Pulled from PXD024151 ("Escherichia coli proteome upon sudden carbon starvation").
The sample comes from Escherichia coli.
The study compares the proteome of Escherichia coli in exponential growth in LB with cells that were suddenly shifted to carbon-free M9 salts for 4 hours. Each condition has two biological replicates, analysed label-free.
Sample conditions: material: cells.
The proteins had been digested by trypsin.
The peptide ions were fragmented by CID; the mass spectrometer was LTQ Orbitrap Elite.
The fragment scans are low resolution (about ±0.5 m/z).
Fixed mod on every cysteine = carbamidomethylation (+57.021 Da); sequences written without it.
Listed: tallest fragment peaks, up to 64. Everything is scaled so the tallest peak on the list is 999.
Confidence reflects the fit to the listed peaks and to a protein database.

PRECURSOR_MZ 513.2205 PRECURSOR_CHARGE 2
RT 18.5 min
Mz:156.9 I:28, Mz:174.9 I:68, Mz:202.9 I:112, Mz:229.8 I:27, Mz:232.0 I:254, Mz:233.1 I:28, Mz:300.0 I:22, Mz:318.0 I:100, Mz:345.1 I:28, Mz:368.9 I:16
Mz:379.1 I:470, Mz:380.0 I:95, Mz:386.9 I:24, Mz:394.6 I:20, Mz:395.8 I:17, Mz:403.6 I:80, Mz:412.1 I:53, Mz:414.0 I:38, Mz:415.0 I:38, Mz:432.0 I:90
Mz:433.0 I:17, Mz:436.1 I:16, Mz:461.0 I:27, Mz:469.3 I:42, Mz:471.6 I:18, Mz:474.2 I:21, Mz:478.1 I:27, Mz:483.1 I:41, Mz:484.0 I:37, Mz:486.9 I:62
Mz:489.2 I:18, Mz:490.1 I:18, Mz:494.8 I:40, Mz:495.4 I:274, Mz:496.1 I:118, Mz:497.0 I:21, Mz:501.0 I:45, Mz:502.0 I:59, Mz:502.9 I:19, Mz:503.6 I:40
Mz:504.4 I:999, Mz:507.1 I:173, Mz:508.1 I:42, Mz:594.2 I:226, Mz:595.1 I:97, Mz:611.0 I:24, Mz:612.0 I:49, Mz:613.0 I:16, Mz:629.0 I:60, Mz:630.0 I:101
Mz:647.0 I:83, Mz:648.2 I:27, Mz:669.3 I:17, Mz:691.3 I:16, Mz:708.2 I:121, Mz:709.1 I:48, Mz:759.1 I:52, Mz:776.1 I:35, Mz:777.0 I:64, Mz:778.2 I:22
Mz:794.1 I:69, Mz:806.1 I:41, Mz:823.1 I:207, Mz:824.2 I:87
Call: SDDNSQFGR (0.99)
Chemical formula: C40H60N14O18; Intensity explained: 75%; Bonds covered: 6 of 8; Observed mass: 1024.426 Da; Order not fixed by the main ion series: S1-D2, G8-R9
Annotation: 232.0 (y2), 379.1 (y3), 507.1 (y4), 594.2 (y5), 708.2 (y6), 823.1 (y7), 412.1 (y7++), 202.9 (b2), 318.0 (b3), 432.0 (b4), 647.0 (b6), 794.1 (b7), 156.9 (y1-H2O), 806.1 (y7-NH3), 300.0 (b3-H2O), 414.0 (b4-H2O), 415.0 (b4-NH3), 501.0 (b5-H2O), 502.0 (b5-NH3), 629.0 (b6-H2O), 630.0 (b6-NH3), 776.1 (b7-H2O), 777.0 (b7-NH3), 504.4 (parent-H2O++), 380.0 (y3 isotope), 433.0 (b4 isotope), 502.9 (b5-NH3 isotope), 508.1 (y4 isotope), 595.1 (y5 isotope), 648.2 (b6 isotope), 709.1 (y6 isotope), 824.2 (y7 isotope)